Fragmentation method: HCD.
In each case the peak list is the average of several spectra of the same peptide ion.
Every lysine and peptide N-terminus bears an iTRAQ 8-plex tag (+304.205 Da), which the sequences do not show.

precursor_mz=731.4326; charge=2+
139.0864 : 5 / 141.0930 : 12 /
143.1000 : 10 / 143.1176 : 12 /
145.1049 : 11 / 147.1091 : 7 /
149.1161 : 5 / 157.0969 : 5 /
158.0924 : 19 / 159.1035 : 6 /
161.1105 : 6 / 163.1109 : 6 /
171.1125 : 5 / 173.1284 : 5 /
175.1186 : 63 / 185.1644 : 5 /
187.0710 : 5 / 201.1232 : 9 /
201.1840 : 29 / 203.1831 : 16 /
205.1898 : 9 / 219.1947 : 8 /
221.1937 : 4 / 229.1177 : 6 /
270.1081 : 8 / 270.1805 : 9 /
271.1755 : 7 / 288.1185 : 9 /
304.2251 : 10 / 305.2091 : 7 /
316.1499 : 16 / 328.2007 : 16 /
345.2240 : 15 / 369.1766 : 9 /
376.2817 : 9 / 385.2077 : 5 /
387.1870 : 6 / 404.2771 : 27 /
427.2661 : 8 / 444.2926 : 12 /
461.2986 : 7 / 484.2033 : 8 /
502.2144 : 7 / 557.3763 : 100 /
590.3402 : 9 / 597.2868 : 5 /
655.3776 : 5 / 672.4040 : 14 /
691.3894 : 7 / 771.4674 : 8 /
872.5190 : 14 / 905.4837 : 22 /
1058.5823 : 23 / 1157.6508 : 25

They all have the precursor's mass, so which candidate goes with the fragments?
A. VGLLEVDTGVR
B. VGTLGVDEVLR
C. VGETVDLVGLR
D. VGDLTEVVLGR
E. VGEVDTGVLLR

Candidate C. Count the b and y ions that match: 4 for A, 4 for B, 13 for C, 7 for D and 8 for E.

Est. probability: 0.99
Peak annotations: 143.1176: int GL-CO; 157.0969: int VG; 158.0924: y1-NH3; 171.1125: int GL; 173.1284: int TV-CO; 175.1186: y1; 187.0710: int GE; 201.1232: int TV; 229.1177: int DL; 270.1081: int GET-H2O; 270.1805: int LVG; 271.1755: y2-NH3; 288.1185: int GET; 305.2091: cleaved tag; 316.1499: int TVD; 328.2007: y3-NH3; 345.2240: y3; 376.2817: a1; 385.2077: int DLVG; 387.1870: int GETV; 404.2771: b1; 427.2661: y4-NH3; 444.2926: y4; 461.2986: b2; 557.3763: y5; 590.3402: b3; 655.3776: y6-NH3; 672.4040: y6; 691.3894: b4; 771.4674: y7; 872.5190: y8; 905.4837: b6; 1058.5823: y10